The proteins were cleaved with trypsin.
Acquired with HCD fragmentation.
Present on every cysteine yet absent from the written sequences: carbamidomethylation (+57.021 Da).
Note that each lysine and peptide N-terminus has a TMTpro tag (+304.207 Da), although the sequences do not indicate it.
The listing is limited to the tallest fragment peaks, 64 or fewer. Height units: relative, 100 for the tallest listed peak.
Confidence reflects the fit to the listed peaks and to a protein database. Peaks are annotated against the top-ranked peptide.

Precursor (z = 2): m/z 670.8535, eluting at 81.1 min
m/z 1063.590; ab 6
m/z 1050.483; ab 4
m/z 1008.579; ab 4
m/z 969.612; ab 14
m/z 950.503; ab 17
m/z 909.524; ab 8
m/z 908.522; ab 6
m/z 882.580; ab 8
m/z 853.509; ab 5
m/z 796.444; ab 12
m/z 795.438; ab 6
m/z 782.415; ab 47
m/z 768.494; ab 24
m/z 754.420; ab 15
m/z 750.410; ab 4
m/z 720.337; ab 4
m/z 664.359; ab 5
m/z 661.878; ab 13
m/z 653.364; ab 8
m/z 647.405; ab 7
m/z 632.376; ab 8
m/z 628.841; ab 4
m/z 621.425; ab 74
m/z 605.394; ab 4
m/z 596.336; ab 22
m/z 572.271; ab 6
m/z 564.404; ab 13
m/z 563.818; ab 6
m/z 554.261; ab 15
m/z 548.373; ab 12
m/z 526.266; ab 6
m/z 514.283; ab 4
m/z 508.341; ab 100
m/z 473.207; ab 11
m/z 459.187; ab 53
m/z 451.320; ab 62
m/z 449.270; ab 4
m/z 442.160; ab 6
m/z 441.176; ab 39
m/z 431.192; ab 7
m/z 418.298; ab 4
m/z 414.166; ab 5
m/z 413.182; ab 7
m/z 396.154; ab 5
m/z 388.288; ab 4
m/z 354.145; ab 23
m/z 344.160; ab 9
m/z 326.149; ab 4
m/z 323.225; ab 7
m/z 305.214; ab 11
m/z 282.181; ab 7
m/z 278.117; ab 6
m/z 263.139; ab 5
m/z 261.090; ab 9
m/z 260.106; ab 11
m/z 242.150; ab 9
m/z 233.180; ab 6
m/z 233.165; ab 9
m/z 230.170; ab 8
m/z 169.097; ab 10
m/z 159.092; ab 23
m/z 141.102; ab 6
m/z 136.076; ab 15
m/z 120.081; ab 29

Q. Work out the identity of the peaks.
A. y2 (278.117), b2 (449.270), b3 (596.336), b4 (782.415), b6 (950.503), b7 (1063.590), y2-H2O (260.106), y2-NH3 (261.090), a4 (754.420), imm(F) (120.081), imm(W) (159.092), cleaved tag (305.214)

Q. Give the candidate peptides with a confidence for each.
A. SGFWPALQM (almost certain, 98%)

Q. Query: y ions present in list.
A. y2.

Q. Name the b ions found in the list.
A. b2, b3, b4, b6 and b7.

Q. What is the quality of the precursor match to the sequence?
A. The calculated m/z comes out at 670.8532, for an error of +0.4 ppm.

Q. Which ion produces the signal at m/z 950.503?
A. The identity of the m/z 950.503 peak is b6: the first 6 residues (SGFWPA), charge 1+.